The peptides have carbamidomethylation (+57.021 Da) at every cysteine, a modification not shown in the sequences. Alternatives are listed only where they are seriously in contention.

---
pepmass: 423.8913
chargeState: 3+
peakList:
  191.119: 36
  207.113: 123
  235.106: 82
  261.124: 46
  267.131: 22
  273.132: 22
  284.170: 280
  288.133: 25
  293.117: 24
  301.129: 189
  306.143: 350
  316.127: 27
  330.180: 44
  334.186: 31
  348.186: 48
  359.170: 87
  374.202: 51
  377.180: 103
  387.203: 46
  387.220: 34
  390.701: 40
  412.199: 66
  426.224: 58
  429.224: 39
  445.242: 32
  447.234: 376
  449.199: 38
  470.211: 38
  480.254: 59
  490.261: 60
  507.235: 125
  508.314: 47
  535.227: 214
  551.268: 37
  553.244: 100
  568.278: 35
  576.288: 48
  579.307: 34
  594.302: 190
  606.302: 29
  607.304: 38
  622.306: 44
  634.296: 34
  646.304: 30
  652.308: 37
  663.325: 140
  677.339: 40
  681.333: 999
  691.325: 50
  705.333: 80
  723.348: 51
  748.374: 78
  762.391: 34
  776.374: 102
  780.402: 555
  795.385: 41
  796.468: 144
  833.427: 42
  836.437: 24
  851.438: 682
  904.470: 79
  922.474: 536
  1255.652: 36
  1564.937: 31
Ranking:
1. LSFAAVSFYHK (99%)
Mods: none; Elemental formula: C62H88N14O15; Calculated mass: 1268.6554 Da; Error: -2.6 ppm; Explained intensity: 74%; Backbone bonds with an ion: 7 of 10; Protein: Fatty acid synthase (Fasn, P19096); Location: 2409-2419; Taxon: Mus musculus; Cleavage: one end was not made by the enzyme; Order not fixed by the main ion series: L1-F3, H10-K11
Identified fragments: [(207.11, "int SF-CO"), (235.11, "int SF"), (273.13, "int YH-CO"), (284.17, "y(2)"), (288.13, "int SFA-H2O"), (301.13, "int YH"), (306.14, "int SFA"), (330.18, "b(3)-H2O"), (348.19, "b(3)"), (377.18, "int SFAA"), (390.70, "y(6)++"), (426.22, "y(7)++"), (429.22, "y(3)-H2O"), (447.23, "y(3)"), (490.26, "b(5)"), (535.23, "int SFYH"), (576.29, "y(4)-H2O"), (594.30, "y(4)"), (663.33, "y(5)-H2O"), (681.33, "y(5)"), (762.39, "y(6)-H2O"), (780.40, "y(6)"), (833.43, "y(7)-H2O"), (851.44, "y(7)"), (904.47, "y(8)-H2O"), (922.47, "y(8)")]

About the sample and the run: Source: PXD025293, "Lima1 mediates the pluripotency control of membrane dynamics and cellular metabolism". Species: Mus musculus. The study examines the role of Lima1 in mouse embryos and pluripotent stem cells, including its control by the naive pluripotency circuit and its function in membrane blebbing and mitochondrial energetics. This proteomics dataset identifies potential Lima1 interactors by proximity-dependent biotinylation followed by enrichment of biotinylated peptides. Experimental condition: treatment: proximity-dependent biotinylation of Lima1 interactors; extract: anti-biotin antibody enrichment of biotinylated peptides. Cleavage enzyme: trypsin. Run on timsTOF Pro. Fragment peaks have been charge-reduced to 1+ wherever their charge could be determined.